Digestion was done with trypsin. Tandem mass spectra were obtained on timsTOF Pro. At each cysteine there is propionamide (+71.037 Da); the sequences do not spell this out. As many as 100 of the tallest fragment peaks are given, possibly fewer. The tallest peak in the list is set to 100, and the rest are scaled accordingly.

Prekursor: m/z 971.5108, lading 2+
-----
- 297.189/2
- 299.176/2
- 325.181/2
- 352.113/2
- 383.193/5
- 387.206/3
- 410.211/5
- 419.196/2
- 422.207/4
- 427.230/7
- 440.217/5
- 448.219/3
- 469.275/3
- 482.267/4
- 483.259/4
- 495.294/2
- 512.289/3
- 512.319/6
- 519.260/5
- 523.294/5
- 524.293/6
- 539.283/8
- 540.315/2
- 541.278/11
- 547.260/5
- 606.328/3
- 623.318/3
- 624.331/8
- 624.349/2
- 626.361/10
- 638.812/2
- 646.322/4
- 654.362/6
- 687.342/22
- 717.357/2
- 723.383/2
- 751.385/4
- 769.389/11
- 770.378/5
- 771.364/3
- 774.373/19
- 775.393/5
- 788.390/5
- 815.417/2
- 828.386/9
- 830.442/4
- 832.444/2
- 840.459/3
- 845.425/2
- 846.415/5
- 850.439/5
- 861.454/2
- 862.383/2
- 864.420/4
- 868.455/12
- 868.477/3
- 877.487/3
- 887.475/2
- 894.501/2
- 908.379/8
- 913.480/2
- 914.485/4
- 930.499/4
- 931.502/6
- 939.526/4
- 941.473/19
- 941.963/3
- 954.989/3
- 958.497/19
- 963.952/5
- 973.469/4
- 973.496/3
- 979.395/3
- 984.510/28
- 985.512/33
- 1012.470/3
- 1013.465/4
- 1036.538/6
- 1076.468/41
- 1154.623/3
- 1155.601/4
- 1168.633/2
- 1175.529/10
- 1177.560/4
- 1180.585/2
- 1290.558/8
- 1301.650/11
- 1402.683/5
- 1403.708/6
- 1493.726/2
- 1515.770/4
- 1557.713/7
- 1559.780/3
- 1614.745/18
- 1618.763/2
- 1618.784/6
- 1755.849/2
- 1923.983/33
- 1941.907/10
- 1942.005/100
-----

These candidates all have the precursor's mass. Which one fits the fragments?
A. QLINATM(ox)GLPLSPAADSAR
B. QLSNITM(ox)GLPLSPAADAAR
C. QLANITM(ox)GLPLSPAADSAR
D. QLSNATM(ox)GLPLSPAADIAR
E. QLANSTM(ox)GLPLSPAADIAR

C, peptide QLANITM(ox)GLPLSPAADSAR.

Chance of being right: 99%
Identified fragments:
  410.21 b4-NH3
  419.20 int(ITM(ox)G)
  427.23 b4
  448.22 y4
  512.32 a5
  519.26 y5
  523.29 b5-NH3
  540.32 b5
  624.33 b6-NH3
  687.34 y7
  770.38 b7-H2O
  771.36 b7-NH3
  774.37 y8
  788.39 b7
  815.42 y16++
  828.39 b8-NH3
  845.43 b8
  887.48 y9
  894.50 b9-CH4SO
  941.47 b9-NH3
  958.50 b9
  984.51 y10
  985.51 y10 isotope
  1154.62 y12
  1168.63 b11
  1301.65 y13
  1402.68 y14
  1515.77 y15
  1942.01 p